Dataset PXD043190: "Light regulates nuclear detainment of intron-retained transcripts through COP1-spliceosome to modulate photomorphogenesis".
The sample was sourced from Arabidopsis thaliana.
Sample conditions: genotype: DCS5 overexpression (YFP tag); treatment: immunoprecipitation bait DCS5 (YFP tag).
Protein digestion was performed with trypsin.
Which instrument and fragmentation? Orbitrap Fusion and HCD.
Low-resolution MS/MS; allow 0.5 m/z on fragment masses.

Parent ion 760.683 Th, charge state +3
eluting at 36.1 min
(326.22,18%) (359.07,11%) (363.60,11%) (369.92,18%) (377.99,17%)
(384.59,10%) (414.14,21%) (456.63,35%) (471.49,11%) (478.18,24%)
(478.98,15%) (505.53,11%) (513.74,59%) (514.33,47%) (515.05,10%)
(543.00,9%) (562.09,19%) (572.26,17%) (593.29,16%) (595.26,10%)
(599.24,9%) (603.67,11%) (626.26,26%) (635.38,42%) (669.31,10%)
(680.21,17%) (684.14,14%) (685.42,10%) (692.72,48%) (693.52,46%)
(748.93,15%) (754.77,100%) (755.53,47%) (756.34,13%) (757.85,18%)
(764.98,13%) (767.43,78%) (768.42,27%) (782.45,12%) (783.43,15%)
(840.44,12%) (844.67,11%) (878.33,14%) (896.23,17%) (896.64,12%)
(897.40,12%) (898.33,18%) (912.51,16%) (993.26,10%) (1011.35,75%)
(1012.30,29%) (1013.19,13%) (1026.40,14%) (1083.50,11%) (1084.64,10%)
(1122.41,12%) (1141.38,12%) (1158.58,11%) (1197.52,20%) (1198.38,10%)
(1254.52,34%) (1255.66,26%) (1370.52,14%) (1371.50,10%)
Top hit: REKGPTLEDGGEDESSDGFVR 0.99
Chemical formula: C93H146N28O39
Neutral mass: 2279.027 Da
Residues the ladder does not order: R1-K3, G4-T6, G11-E12, G18-R21
Interpreted peaks:
478.18  y4
593.29  y5
680.21  y6
767.43  y7
896.23  y8
1011.35  y9
1197.52  y11
599.24  y11(2+)
1254.52  y12
685.42  y13(2+)
414.14  b3
669.31  b6
782.45  b7
1026.40  b9
513.74  b9(2+)
1083.50  b10
635.38  b12(2+)
692.72  b13(2+)
844.67  b16(2+)
878.33  y8-H2O
993.26  y9-H2O
626.26  b12-H2O(2+)
754.77  precursor-H2O(3+)
768.42  y7+i
1012.30  y9+i
1084.64  b10+i
1198.38  y11+i
1255.66  y12+i